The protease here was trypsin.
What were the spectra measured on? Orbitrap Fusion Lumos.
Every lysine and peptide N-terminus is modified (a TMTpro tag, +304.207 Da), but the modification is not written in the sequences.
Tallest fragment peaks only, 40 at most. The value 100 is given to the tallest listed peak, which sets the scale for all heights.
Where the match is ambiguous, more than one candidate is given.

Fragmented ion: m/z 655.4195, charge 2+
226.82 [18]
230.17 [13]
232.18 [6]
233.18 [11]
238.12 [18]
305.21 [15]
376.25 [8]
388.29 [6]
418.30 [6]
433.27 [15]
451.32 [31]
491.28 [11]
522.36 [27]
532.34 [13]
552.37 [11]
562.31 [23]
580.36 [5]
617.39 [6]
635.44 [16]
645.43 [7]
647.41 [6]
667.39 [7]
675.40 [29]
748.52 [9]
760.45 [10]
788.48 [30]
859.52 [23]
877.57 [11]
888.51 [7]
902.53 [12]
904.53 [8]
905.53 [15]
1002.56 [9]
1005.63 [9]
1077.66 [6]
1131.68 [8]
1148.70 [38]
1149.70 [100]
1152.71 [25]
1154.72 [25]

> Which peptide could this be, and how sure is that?
AADILAK
Reliability: 95%
Also possible: nothing close

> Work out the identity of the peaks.
| m/z | ion |
|---|---|
| 305.21 | intact tag |
| 376.25 | b1 |
| 451.32 | y1 |
| 522.36 | y2 |
| 562.31 | b3 |
| 635.44 | y3 |
| 647.41 | a4 |
| 675.40 | b4 |
| 748.52 | y4 |
| 788.48 | b5 |
| 859.52 | b6 |

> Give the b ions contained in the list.
b1, b3, b4, b5 and b6.

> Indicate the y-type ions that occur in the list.
y1, y2, y3 and y4.

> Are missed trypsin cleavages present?
No missed sites.

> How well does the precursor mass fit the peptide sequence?
Compared with the calculated m/z (655.4204), the error amounts to -1.4 ppm.